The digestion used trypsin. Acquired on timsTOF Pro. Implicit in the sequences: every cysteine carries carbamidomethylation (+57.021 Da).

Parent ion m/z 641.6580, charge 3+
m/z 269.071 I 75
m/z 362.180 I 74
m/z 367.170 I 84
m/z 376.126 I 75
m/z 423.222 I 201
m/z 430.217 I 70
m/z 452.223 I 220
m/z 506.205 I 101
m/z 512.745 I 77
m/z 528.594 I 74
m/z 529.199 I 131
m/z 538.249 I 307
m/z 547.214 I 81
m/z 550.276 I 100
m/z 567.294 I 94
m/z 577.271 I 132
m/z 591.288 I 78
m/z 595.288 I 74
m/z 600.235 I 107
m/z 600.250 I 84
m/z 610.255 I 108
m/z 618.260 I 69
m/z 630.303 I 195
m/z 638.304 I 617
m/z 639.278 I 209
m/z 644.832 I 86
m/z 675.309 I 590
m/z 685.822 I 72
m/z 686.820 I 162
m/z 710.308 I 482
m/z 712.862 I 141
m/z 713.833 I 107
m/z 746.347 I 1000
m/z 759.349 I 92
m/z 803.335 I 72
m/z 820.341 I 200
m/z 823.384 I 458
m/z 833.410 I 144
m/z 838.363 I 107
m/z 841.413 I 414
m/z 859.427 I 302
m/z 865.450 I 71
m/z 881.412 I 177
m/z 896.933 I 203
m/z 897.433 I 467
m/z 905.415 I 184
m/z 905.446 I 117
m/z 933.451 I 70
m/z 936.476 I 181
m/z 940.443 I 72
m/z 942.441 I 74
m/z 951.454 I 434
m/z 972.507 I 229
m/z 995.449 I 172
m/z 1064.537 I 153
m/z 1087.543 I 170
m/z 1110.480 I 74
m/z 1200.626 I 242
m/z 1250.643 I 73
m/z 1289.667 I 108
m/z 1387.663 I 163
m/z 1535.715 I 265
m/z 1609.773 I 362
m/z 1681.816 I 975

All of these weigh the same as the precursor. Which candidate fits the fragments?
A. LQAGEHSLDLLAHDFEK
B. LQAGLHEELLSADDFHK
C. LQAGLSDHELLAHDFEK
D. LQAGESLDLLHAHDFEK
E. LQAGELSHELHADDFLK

Selected: A, LQAGEHSLDLLAHDFEK.

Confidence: 99%
Fragment ions: 423.222 y3 | 430.217 y7(2+) | 538.249 y4 | 675.309 y5 | 712.862 y12(2+) | 746.347 y6 | 841.413 y15(2+) | 859.427 y7 | 896.933 y16-NH3(2+) | 905.446 y16(2+) | 951.454 b9 | 972.507 y8 | 1064.537 b10 | 1087.543 y9 | 1200.626 y10 | 1681.816 y15